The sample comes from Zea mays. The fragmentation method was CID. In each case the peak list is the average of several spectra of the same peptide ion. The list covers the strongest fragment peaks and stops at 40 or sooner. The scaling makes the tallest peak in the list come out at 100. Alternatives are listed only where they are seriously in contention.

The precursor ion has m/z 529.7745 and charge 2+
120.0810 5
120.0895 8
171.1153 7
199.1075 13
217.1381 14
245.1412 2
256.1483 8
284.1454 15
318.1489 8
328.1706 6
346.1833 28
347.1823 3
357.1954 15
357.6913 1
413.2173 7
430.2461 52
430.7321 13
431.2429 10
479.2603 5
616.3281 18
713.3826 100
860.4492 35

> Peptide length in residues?
Length: 9 residues.

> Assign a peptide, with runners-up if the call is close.
TPFPWPASR
Confidence: secure

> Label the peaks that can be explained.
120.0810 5 imm. F
120.0895 8 unknown
171.1153 7 a2
199.1075 13 b2
217.1381 14 unknown
245.1412 2 unknown
256.1483 8 internal PW-CO
284.1454 15 internal PW
318.1489 8 unknown
328.1706 6 b3-H2O
346.1833 28 b3
347.1823 3 b3 13C
357.1954 15 y6++
357.6913 1 y6++ 13C
413.2173 7 y4-NH3
430.2461 52 y4
430.7321 13 y7++
431.2429 10 y4 13C
479.2603 5 y8++
616.3281 18 y5
713.3826 100 y6
860.4492 35 y7

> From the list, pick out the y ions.
y4, y5, y6, y7 and y8.

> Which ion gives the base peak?
m/z 713.3826 is y6: the last 6 residues (PWPASR), charge 1+.

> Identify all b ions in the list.
b2 and b3.

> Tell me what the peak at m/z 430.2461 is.
The identity of the m/z 430.2461 peak is y4: the last 4 residues (PASR), charge 1+.